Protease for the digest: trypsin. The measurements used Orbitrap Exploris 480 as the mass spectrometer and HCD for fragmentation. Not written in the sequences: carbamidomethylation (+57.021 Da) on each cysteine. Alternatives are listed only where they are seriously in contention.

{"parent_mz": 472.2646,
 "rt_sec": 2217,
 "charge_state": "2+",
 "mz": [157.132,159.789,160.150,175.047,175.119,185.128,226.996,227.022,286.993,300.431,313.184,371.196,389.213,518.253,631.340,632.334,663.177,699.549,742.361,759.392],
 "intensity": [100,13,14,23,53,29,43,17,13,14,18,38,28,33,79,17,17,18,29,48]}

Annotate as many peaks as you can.
175.119 [y(1) +R] | 389.213 [y(3) +VD] | 518.253 [y(4) +E] | 631.340 [y(5) +L] | 759.392 [y(6) +Q] | 185.128 [b(2) +AL] | 313.184 [b(3) +Q] | 742.361 [y(6)-NH3] | 371.196 [y(6)-H2O++] | 157.132 [a(2)]

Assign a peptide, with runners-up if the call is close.
ALQLEVDR
Estimated probability: 0.99

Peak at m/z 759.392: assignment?
What appears at m/z 759.392 is y(6), namely the last 6 residues (QLEVDR), charge 1+.

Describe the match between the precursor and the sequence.
Calculated m/z 472.2640 implies an error of +1.3 ppm.

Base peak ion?
Assignment for m/z 157.132: a(2), i.e. the first 2 residues (AL), charge 1+, minus CO.